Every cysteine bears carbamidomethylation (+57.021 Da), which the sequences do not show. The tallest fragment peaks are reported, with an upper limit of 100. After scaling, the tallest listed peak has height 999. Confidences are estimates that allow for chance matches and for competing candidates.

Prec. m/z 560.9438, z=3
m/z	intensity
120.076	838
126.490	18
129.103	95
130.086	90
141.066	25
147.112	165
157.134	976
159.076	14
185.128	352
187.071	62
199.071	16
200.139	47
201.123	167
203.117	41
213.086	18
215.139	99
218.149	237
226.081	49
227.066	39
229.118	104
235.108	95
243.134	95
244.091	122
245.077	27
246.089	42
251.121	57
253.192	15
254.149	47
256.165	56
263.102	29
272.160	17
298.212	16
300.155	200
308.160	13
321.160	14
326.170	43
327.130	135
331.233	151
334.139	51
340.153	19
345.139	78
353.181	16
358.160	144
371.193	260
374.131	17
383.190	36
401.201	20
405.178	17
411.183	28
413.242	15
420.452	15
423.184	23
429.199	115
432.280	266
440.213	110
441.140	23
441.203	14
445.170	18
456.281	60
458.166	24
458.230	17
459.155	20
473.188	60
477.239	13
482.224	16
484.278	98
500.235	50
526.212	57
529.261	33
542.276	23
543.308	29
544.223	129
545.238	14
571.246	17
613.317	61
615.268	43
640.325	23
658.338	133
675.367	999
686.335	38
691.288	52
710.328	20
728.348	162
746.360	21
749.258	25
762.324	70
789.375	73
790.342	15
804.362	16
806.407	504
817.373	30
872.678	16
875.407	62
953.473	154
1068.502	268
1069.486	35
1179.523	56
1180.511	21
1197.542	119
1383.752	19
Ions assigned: 147.112 = y_1+; 218.149 = y_2+; 331.233 = y_3+; 432.280 = y_4+; 675.367 = y_6+; 806.407 = y_7+; 953.473 = y_8+; 477.239 = y_8++; 1068.502 = y_9+; 1197.542 = y_10+; 185.128 = b_2+; 256.165 = b_3+; 371.193 = b_4+; 484.278 = b_5+; 613.317 = b_6+; 728.348 = b_7+; 875.407 = b_8+; 129.103 = y_1-H2O+; 130.086 = y_1-NH3+; 200.139 = y_2-H2O+; 201.123 = y_2-NH3+; 543.308 = y_5-H2O+; 272.160 = y_5-H2O++; 658.338 = y_6-NH3+; 789.375 = y_7-NH3+; 1179.523 = y_10-H2O+; 1180.511 = y_10-NH3+; 353.181 = b_4-H2O+; 710.328 = b_7-H2O+; 157.134 = a_2+; 456.281 = a_5+; 159.076 = int(AD-CO); 187.071 = int(AD); 215.139 = int(TL); 226.081 = int(NE-H2O); 227.066 = int(ED-H2O); 229.118 = int(DL); 235.108 = int(DF-CO); 243.134 = int(LE); 244.091 = int(NE); 245.077 = int(ED); 246.089 = int(MN); 263.102 = int(DF); 300.155 = int(IAD); 327.130 = int(NET-H2O); 345.139 = int(NET); 358.160 = int(DLE); 429.199 = int(ADLE); 473.188 = int(DLED)
Rank 1: AIADLEDFMNETLAK - 0.99
Modifications: none | Theoretical neutral mass: 1679.8076 Da | Explained intensity: 75% | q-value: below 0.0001 | Taxon: Sordaria macrospora | Neutral mass: 1679.810 Da

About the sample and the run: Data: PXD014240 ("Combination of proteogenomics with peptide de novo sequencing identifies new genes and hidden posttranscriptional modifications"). Source species: Sordaria macrospora. The sample: strain: R19027 (wild type); genotype: wild type; genome: PRJNA391581; material: mycelium; time: 7 days; medium: BMM liquid medium; method: trypsin digestion, pH 8. The peptides result from digestion with trypsin.